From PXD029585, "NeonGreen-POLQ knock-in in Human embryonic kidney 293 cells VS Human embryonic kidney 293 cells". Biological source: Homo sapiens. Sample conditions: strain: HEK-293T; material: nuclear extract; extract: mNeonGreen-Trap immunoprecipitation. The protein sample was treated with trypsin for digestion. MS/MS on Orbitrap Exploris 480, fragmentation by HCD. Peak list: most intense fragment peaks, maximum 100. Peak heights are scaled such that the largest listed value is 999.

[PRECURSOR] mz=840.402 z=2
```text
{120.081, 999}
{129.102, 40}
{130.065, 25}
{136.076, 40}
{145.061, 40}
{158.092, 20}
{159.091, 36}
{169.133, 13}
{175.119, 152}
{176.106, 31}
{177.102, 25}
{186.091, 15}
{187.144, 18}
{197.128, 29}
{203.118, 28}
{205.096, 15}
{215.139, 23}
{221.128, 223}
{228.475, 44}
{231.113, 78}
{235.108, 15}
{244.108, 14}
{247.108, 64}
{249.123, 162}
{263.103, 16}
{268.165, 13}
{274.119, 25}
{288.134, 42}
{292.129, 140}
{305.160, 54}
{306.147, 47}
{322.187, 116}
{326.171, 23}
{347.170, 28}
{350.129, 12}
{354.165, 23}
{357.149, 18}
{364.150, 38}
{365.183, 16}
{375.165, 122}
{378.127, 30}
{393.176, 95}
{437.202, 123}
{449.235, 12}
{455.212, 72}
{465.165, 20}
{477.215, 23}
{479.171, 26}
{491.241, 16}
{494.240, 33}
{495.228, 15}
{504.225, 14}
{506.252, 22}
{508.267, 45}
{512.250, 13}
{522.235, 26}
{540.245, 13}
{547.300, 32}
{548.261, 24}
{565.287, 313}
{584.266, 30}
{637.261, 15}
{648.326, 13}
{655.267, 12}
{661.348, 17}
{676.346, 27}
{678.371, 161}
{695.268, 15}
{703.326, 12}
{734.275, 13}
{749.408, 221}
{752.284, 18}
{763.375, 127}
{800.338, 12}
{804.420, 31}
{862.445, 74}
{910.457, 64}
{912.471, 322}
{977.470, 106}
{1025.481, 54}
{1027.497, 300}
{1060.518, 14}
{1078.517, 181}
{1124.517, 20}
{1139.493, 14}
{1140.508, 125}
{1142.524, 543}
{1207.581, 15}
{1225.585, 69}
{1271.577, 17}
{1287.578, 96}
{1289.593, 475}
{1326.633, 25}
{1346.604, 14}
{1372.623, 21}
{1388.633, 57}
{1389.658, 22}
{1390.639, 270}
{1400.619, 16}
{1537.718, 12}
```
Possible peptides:
  (-17.03)-QEITFTDVSEQLMR (0.99)
Molecular formula: C72H114N18O26S
Theoretical neutral mass: 1678.7872 Da
Matched peaks: 175.119 (y1) | 547.300 (y4) | 676.346 (y5) | 763.375 (y6) | 862.445 (y7) | 977.470 (y8) | 1078.517 (y9) | 1225.585 (y10) | 1326.633 (y11) | 354.165 (b3) | 455.212 (b4) | 703.326 (b6) | 158.092 (y1-NH3) | 1207.581 (y10-H2O) | 437.202 (b4-H2O) | 584.266 (b5-H2O) | 800.338 (b7-H2O) | 326.171 (a3) | 364.150 (internal-FTD) | 120.081 (immonium F)